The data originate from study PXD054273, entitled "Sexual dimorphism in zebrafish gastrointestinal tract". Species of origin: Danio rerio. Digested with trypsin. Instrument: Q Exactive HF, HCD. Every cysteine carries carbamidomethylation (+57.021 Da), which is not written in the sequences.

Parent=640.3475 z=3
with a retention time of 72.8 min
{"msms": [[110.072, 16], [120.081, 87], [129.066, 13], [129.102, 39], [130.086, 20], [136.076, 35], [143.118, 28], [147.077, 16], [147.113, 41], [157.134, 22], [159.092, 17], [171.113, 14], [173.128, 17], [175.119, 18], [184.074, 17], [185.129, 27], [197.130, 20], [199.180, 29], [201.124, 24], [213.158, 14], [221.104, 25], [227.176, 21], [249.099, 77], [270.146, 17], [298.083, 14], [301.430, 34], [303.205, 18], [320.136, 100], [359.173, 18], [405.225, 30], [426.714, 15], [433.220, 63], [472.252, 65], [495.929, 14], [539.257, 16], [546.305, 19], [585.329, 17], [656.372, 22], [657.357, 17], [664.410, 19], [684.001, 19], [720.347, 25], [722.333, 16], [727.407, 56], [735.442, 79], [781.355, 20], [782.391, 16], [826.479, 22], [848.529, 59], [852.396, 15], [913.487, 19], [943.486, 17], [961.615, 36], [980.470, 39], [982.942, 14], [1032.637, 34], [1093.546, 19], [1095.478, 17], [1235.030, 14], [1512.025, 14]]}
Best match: DPQPTELAQLVAALPNNK, 0.99
Formula: C84H139N23O28
Theoretical neutral mass: 1918.0160 Da
Intensity explained: 24%
Bond coverage: 9 of 17
Protein: Apolipoprotein Bb, tandem duplicate 1 isoform X1 (apobb.1, A0A8M2B7H0)
Protein positions: 549-566
Taxon: Danio rerio
Neutral mass: 1918.021 Da
Peak assignments: 147.113: y1, 472.252: y4, 585.329: y5, 656.372: y6, 727.407: y7, 826.479: y8, 539.257: b5, 852.396: b8, 980.470: b9, 1093.546: b10, 129.102: y1-H2O, 130.086: y1-NH3, 405.225: y8-NH3^2+